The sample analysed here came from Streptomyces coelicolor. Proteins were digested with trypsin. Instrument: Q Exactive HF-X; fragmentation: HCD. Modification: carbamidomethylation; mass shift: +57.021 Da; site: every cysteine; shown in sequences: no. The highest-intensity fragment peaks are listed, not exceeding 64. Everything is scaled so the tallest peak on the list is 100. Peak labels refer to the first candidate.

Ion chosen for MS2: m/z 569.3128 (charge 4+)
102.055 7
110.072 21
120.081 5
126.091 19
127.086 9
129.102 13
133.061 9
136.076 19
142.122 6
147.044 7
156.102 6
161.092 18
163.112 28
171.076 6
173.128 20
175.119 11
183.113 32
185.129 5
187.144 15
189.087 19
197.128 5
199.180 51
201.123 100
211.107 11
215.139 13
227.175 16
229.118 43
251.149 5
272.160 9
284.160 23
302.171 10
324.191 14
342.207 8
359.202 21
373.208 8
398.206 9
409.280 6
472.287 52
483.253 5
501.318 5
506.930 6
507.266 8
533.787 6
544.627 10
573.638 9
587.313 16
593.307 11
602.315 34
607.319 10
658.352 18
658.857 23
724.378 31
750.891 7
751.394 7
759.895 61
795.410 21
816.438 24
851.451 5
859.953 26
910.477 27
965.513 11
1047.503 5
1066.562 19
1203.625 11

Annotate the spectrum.
175.119 is y1 | 359.202 is y3 | 472.287 is y4 | 587.313 is y5 | 658.352 is y6 | 795.410 is y7 | 398.206 is y7++ | 965.513 is y8 | 1066.562 is y9 | 533.787 is y9++ | 1203.625 is y10 | 602.315 is y10++ | 658.857 is y11++ | 724.378 is y12++ | 759.895 is y13++ | 506.930 is y13+++ | 816.438 is y14++ | 544.627 is y14+++ | 859.953 is y15++ | 573.638 is y15+++ | 910.477 is y16++ | 607.319 is y16+++ | 229.118 is b2 | 593.307 is y10-H2O++ | 750.891 is y13-H2O++ | 211.107 is b2-H2O | 324.191 is b3-H2O | 102.055 is a1 | 201.123 is a2 | 161.092 is internal TS-CO | 171.076 is internal TS-H2O | 185.129 is internal LA | 187.144 is internal IT-CO | 189.087 is internal TS | 197.128 is internal IT-H2O | 199.180 is internal LI-CO | 215.139 is internal IT | 227.175 is internal LI | 251.149 is internal LH | 272.160 is internal TK[Acetyl] | 284.160 is internal ITS-H2O | 302.171 is internal ITS | 373.208 is internal TSLA | 110.072 is imm H | 126.091 is imm K(ac)-NH3 | 507.266 is y13+++ isotope | 751.394 is y13-H2O++ isotope

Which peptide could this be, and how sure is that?
1. EVLITSLAMLHTK[Acetyl]HADLPSR [very strong, 99%]

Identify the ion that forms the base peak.
Peak m/z 201.123 -> a2: the first 2 residues (EV), charge 1+, minus CO.

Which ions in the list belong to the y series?
y1, y3, y4, y5, y6, y7, y8, y9, y10, y11, y12, y13, y14, y15 and y16.

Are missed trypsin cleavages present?
No, none.